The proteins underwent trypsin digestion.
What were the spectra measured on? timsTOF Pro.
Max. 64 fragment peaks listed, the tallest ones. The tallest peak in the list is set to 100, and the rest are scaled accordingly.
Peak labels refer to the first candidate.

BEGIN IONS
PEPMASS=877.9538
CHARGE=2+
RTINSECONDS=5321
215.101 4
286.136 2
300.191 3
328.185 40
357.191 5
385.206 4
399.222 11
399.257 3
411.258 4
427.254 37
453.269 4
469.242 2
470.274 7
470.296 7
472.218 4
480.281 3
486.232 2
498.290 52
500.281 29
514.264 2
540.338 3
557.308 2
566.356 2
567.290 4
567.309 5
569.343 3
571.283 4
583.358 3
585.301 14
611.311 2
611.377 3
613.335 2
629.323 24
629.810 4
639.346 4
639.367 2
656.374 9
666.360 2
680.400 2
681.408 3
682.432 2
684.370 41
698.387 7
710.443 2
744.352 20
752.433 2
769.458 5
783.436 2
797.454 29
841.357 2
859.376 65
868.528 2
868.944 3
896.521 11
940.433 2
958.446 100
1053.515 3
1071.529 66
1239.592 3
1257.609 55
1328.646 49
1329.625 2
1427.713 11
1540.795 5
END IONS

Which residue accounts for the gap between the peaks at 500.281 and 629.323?
For a gap of 129.042, the match is glutamate (E), with residue mass 129.043.

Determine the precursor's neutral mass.
Using (m/z − 1.00728) × 2, the mass is 1753.893 Da.

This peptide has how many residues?
Peptide length = 15 residues.

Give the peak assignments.
500.281 (y_4), 629.323 (y_5), 744.352 (y_6), 859.376 (y_7), 958.446 (y_8), 1071.529 (y_9), 1257.609 (y_10), 1328.646 (y_11), 1427.713 (y_12), 1540.795 (y_13), 215.101 (b_2), 328.185 (b_3), 427.254 (b_4), 498.290 (b_5), 684.370 (b_6), 797.454 (b_7), 896.521 (b_8), 611.311 (y_5-H2O), 940.433 (y_8-H2O), 1053.515 (y_9-H2O), 1239.592 (y_10-H2O), 480.281 (b_5-H2O), 666.360 (b_6-H2O), 300.191 (a_3), 399.257 (a_4), 470.296 (a_5), 656.374 (a_6), 769.458 (a_7), 868.528 (a_8), 868.944 (parent-H2O++), 357.191 (int(VAW)), 470.274 (int(LVAW)), 514.264 (int(WLVD))

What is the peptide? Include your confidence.
1. DVLVAWLVDDEPVER [almost certain, 99%]

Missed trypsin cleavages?
No missed cleavages.

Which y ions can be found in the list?
y4, y5, y6, y7, y8, y9, y10, y11, y12 and y13.

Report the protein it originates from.
Ig-like domain-containing protein (A0A8C7NK04, Oncorhynchus mykiss), residues 468 to 482 (not unique: other genes encoding it, 1).

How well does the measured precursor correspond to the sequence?
The deviation from the calculated m/z of 877.9516 is +2.5 ppm.